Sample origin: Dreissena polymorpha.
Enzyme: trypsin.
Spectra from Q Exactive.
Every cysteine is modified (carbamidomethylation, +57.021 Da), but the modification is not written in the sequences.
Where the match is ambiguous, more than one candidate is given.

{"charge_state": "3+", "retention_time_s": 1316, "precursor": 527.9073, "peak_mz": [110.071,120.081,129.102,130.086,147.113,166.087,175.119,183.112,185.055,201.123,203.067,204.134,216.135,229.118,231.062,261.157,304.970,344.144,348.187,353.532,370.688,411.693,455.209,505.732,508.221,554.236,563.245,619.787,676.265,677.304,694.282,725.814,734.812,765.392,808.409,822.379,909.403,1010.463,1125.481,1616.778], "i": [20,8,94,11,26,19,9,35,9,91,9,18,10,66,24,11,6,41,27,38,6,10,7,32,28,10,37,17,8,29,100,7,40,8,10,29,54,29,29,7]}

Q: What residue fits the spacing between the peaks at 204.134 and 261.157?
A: The match is glycine (G): gap 57.023, residue mass 57.021.

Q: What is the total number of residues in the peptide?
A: Length: 15 residues.

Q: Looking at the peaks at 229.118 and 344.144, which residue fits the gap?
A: The residue mass of aspartate (D) is 115.027, which matches the gap of 115.026.

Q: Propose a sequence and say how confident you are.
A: LDDLDTSKGECSGGK
How sure: confident

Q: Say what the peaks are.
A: [(129.102, "y1-18"), (130.086, "y1-17"), (147.113, "y1"), (166.087, "y4-17^2+"), (201.123, "a2"), (203.067, "internal DD-28"), (204.134, "y2"), (216.135, "internal SK"), (229.118, "b2"), (231.062, "internal DD"), (261.157, "y3"), (344.144, "b3"), (348.187, "y4"), (411.693, "y8^2+"), (455.209, "y9^2+"), (505.732, "y10^2+"), (508.221, "y5"), (563.245, "y11^2+"), (619.787, "y12^2+"), (676.265, "y7-18"), (677.304, "y13^2+"), (694.282, "y7"), (725.814, "y14-18^2+"), (734.812, "y14^2+"), (822.379, "y8"), (909.403, "y9"), (1010.463, "y10"), (1125.481, "y11")]